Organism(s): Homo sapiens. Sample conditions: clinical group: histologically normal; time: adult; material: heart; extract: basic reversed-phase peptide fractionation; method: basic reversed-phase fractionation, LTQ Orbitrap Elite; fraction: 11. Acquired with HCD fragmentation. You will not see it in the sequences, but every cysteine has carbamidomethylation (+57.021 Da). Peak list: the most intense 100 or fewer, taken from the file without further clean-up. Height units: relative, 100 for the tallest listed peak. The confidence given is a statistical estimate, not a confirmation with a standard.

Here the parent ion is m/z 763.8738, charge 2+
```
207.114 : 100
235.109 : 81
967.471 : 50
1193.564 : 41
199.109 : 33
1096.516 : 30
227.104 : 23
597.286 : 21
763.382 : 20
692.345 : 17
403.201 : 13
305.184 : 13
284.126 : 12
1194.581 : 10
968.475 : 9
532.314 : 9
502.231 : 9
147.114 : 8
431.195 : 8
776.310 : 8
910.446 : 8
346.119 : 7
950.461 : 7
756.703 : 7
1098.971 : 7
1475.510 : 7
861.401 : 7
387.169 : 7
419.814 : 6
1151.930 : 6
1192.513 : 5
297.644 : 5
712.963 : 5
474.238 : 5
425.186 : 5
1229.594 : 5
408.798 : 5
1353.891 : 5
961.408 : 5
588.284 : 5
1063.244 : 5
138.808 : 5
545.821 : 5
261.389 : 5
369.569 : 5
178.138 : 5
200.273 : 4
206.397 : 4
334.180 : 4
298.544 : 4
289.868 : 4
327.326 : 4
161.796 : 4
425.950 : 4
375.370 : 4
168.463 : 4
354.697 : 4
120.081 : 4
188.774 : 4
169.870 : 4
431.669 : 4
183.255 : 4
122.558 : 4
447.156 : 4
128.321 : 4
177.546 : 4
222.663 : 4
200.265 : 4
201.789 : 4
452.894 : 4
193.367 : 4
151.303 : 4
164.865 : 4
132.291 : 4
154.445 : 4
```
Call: SFVPEGFACNLSAK - 99%
Modified residues: only the fixed ones; Elemental formula: C68H103N17O21S; Precursor error: +6.2 ppm; Matched intensity: 63%; Backbone bonds with an ion: 9 of 13; Source protein: Myosin-binding protein C, cardiac-type (MYBPC3, Q14896); Measured neutral mass: 1525.733 Da; Order not fixed by the main ion series: S1-F2, F7-A8, N10-L11, S12-A13
Fragment ions:
- 207.11: a2
- 235.11: b2
- 967.47: y9
- 1193.56: y11
- 199.11: int. PE-CO
- 1096.52: y10
- 227.10: int. PE
- 597.29: y11++
- 692.35: y6
- 305.18: y3
- 284.13: int. PEG
- 968.48: y9 13C
- 532.31: y5
- 502.23: int. PEGFA
- 147.11: y1
- 431.20: int. PEGF
- 910.45: y8
- 346.12: int. ACN
- 588.28: y11-H2O++
- 334.18: b3
- 120.08: F immonium